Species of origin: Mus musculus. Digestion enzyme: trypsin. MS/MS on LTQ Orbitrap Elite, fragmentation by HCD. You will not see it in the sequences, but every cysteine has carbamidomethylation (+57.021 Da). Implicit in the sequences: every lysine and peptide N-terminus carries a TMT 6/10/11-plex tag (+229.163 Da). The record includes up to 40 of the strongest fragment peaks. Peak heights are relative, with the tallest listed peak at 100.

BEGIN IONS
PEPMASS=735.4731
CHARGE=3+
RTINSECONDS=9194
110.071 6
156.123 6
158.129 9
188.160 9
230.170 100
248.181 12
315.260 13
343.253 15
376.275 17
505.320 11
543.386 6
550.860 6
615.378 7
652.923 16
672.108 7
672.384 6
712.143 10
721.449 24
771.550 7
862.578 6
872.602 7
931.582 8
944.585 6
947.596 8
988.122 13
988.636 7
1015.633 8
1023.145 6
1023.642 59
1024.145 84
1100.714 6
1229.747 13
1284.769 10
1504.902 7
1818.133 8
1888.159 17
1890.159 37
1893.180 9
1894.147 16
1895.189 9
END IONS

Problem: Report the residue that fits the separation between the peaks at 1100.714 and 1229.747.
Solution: Taking the difference yields 129.033, in agreement with glutamate (E), residue mass 129.043.

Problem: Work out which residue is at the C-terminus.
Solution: K = lysine.

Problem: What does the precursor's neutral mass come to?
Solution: 2203.397 Da, calculated as (m/z − 1.00728) × 3.

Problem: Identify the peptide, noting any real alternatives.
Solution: IKATVEELKEK - 99%

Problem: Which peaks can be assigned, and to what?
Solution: [(230.170, "cleaved tag"), (376.275, "y1"), (343.253, "b1"), (315.260, "a1"), (1229.747, "b7"), (505.320, "y2"), (931.582, "y10^2"), (872.602, "b4"), (771.550, "b3"), (615.378, "b7^2"), (1504.902, "y9"), (550.860, "b6^2"), (1100.714, "b6"), (862.578, "y3")]

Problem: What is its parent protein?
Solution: Luc7-like protein 3 (Luc7l3, Q5SUF2), residues 223 to 233.

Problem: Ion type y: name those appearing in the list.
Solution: y1, y2, y3, y9 and y10.